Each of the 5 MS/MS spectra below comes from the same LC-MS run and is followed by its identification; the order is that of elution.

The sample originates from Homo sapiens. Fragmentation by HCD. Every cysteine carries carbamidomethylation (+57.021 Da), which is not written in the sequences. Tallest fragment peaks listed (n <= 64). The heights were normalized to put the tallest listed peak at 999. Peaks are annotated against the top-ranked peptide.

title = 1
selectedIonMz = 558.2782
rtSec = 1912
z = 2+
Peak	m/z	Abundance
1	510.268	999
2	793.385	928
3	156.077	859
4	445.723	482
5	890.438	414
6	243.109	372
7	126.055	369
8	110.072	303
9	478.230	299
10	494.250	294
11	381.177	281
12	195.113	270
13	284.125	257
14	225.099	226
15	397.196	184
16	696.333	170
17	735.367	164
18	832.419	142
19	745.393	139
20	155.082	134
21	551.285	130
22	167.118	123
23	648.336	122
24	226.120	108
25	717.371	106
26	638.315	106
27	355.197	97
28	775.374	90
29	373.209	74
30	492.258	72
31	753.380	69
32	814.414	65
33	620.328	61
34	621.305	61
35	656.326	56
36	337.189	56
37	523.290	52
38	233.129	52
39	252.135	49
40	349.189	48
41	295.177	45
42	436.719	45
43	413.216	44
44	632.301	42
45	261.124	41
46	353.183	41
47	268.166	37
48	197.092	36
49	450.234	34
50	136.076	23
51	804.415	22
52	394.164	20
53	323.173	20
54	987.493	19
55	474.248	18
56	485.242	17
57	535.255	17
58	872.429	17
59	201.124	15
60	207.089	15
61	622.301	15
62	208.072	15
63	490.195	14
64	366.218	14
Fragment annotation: 110.072 H immonium | 155.082 internal-PG | 156.077 y1 | 167.118 internal-PP-CO | 195.113 internal-PP | 201.124 internal-LS | 225.099 y2-H2O | 226.120 b3 | 243.109 y2 | 252.135 internal-PPG | 268.166 internal-PGL | 284.125 internal-PGE | 295.177 a4 | 323.173 b4 | 349.189 internal-PPPG | 355.197 internal-PGLS | 381.177 internal-PPGE | 397.196 y8^2 | 413.216 y4 | 436.719 y9-H2O^2 | 445.723 y9^2 | 478.230 internal-PPPGE | 485.242 y10-H2O^2 | 492.258 y5-H2O | 494.250 y10^2 | 510.268 y5 | 535.255 internal-PPGEPG | 551.285 internal-PGEPGL | 621.305 y6-H2O | 696.333 y7 | 775.374 y8-H2O | 793.385 y8 | 872.429 y9-H2O | 890.438 y9 | 987.493 y10
Call: GAPPPGEPGLSH
Certainty: 0.99
PTMs: none; Elemental formula: C49H74N14O16; Source protein: Basal cell adhesion molecule (BCAM, P50895); Organism: Homo sapiens; Neutral mass: 1114.542 Da

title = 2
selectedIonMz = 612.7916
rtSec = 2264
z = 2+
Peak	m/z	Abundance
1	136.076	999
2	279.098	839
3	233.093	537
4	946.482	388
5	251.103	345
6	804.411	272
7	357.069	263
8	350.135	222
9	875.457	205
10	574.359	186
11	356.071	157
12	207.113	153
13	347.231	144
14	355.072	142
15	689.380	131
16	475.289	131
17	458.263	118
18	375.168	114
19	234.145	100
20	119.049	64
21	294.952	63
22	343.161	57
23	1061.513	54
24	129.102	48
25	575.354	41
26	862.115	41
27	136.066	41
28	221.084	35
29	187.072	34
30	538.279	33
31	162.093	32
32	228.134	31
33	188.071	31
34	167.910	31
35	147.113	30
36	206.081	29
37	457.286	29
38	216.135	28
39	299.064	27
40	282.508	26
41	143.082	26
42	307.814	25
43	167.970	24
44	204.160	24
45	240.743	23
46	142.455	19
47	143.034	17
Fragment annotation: 129.102 y1-H2O | 136.076 Y immonium | 143.082 internal-AA | 147.113 y1 | 187.072 internal-DA | 216.135 y2-H2O | 228.134 internal-VQ | 234.145 y2 | 251.103 a2 | 279.098 b2 | 343.161 internal-DVQ | 347.231 y3 | 350.135 b3 | 458.263 y4-NH3 | 475.289 y4 | 574.359 y5 | 689.380 y6 | 804.411 y7 | 875.457 y8 | 946.482 y9 | 1061.513 y10
Call: YDAADDVQLSK
Certainty: 0.99
PTMs: none; Elemental formula: C52H81N13O21; Source protein: Basal cell adhesion molecule (BCAM, P50895); Organism: Homo sapiens; Neutral mass: 1223.569 Da

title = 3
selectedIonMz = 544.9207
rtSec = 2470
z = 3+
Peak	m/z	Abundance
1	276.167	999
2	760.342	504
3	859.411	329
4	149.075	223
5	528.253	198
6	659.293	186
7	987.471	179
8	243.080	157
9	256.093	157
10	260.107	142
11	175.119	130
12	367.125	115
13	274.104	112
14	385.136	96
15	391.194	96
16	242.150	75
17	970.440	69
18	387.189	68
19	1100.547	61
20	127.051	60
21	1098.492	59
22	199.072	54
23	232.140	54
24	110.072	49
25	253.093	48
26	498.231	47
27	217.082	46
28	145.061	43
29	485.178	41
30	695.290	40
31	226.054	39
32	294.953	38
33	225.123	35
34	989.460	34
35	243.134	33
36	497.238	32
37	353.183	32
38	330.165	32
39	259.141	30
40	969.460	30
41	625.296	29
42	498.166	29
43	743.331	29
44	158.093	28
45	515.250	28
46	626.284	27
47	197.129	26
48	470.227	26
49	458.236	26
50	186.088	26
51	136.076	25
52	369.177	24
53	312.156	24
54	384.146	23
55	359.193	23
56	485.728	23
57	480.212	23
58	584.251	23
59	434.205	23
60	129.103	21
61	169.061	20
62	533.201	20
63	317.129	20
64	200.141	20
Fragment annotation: 110.072 H immonium | 127.051 internal-GS-H2O | 145.061 internal-GS | 158.093 y1-NH3 | 175.119 y1 | 186.088 internal-QG | 199.072 internal-SE-H2O | 217.082 internal-SE | 225.123 internal-EL-H2O | 242.150 internal-LQ | 243.080 b2-NH3 | 243.134 internal-EL | 253.093 internal-HD | 256.093 internal-GSE-H2O | 259.141 y2-NH3 | 260.107 b2 | 274.104 internal-GSE | 276.167 y2 | 312.156 internal-SEL-H2O | 317.129 b3 | 330.165 internal-SEL | 387.189 internal-GSEL | 391.194 y3 | 485.178 internal-TMHD | 485.728 y8-NH3^2 | 528.253 y4 | 533.201 b5 | 659.293 y5 | 760.342 y6 | 859.411 y7 | 969.460 y8-H2O | 970.440 y8-NH3 | 987.471 y8 | 1100.547 y9
Call: MQGSELQVTMHDTR
Certainty: 0.99
PTMs: none; Elemental formula: C65H109N21O24S2; Source protein: Basal cell adhesion molecule (BCAM, P50895); Organism: Homo sapiens; Neutral mass: 1631.740 Da

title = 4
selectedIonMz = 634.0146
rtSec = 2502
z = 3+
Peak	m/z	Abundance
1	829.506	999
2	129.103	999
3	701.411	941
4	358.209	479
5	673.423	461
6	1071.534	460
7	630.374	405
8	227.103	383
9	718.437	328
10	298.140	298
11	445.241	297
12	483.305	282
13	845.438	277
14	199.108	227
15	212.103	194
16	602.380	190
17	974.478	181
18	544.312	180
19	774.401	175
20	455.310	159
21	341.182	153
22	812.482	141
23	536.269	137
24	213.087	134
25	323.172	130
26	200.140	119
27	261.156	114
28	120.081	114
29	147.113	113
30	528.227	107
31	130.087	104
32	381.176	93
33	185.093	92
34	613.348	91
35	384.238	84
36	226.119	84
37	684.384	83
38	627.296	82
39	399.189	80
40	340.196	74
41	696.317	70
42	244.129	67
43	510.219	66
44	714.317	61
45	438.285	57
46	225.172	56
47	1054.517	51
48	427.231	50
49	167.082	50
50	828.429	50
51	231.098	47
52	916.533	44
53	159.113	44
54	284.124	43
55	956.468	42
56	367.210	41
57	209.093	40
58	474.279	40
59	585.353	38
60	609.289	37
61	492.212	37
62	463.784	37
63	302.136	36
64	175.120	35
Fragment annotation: 120.081 F immonium | 129.103 y1-H2O | 130.087 y1-NH3 | 147.113 y1 | 167.082 internal-SP-H2O | 185.093 internal-SP | 199.108 internal-PE-CO | 200.140 internal-AK | 209.093 internal-PE-H2O | 212.103 internal-PN | 213.087 internal-TE-H2O | 227.103 internal-PE | 231.098 internal-TE | 244.129 y2-NH3 | 261.156 y2 | 284.124 internal-EAT-H2O | 298.140 internal-PEA | 302.136 internal-EAT | 340.196 y3-H2O | 341.182 y3-NH3 | 358.209 y3 | 367.210 b3-NH3 | 384.238 b3 | 399.189 internal-PEAT | 427.231 y4-H2O | 445.241 y4 | 455.310 a4 | 463.784 b8^2 | 483.305 b4 | 528.227 internal-PEATE | 536.269 y10^2 | 544.312 y5 | 602.380 a5 | 613.348 b5-NH3 | 627.296 internal-PEATEV | 630.374 b5 | 684.384 b6-NH3 | 701.411 b6 | 774.401 y7 | 812.482 b7-NH3 | 829.506 b7 | 845.438 y8 | 956.468 y9-H2O | 974.478 y9 | 1054.517 y10-NH3 | 1071.534 y10
Call: RLNVFAKPEATEVSPNK
Certainty: 0.99
PTMs: none; Elemental formula: C84H138N24O26; Source protein: Basal cell adhesion molecule (BCAM, P50895); Organism: Homo sapiens; Neutral mass: 1899.022 Da

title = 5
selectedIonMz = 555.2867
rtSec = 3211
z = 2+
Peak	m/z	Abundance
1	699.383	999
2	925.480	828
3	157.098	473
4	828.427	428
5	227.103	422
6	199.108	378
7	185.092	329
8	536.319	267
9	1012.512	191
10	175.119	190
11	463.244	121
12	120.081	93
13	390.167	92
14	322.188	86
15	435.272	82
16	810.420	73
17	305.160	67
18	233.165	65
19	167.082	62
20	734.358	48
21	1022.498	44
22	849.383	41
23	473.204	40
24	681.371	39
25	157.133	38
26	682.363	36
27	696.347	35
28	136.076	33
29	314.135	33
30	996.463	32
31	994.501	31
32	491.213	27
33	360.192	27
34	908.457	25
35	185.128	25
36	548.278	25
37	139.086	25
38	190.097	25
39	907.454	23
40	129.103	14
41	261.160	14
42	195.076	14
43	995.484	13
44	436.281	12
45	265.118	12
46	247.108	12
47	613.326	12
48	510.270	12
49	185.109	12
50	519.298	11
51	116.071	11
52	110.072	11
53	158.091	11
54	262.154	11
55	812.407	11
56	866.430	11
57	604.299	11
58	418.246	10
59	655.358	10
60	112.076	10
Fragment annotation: 120.081 F immonium | 136.076 Y immonium | 157.098 a2 | 158.091 y1-NH3 | 167.082 b2-H2O | 175.119 y1 | 185.092 b2 | 199.108 internal-PE-CO | 227.103 internal-PE | 233.165 internal-LF-CO | 247.108 internal-YT-H2O | 261.160 internal-LF | 265.118 internal-YT | 305.160 y2-NH3 | 314.135 internal-SPE | 322.188 y2 | 390.167 internal-PEY | 418.246 y3-NH3 | 435.272 y3 | 463.244 y7^2 | 491.213 internal-PEYT | 519.298 y4-NH3 | 536.319 y4 | 604.299 internal-PEYTL | 681.371 y5-H2O | 682.363 y5-NH3 | 699.383 y5 | 810.420 y6-H2O | 828.427 y6 | 908.457 y7-NH3 | 925.480 y7 | 994.501 y8-H2O | 995.484 y8-NH3 | 1012.512 y8
Call: PSPEYTLFR
Certainty: 0.99
PTMs: none; Elemental formula: C52H76N12O15; Source protein: Basal cell adhesion molecule (BCAM, P50895); Organism: Homo sapiens; Neutral mass: 1108.559 Da